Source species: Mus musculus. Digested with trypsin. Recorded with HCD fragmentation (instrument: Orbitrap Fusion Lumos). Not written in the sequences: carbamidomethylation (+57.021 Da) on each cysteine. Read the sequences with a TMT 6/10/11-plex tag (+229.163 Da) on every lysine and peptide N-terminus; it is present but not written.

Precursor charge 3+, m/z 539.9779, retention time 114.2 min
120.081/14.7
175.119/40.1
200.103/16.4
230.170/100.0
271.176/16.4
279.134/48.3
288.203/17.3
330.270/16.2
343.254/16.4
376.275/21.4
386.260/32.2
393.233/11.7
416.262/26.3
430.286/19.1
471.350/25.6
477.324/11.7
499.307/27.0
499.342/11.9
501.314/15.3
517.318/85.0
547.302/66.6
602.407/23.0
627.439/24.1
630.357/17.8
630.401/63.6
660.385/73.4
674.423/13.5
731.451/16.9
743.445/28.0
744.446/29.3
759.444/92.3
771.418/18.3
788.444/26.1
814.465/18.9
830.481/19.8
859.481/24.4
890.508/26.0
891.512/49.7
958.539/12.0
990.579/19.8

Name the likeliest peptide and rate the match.
1. LSSLEAQLMQIR [confident]

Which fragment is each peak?
230.170: intact tag, 759.444: b5, 517.318: b3, 660.385: y5, 547.302: y4, 630.401: b4, 175.119: y1, 499.307: b3-H2O, 416.262: y3, 788.444: y6, 859.481: y7, 602.407: a4, 830.481: b6, 430.286: b2, 771.418: y6-NH3, 288.203: y2, 731.451: a5, 271.176: y2-NH3, 200.103: int. AQ, 343.254: b1, 958.539: b7

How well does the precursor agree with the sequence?
The mass error is -0.2 ppm, as the calculated m/z is 539.9780.

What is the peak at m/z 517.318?
Identity of m/z 517.318: b3 - the first 3 residues (LSS), charge 1+.

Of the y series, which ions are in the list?
y1, y2, y3, y4, y5, y6 and y7.

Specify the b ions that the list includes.
b1, b2, b3, b4, b5, b6 and b7.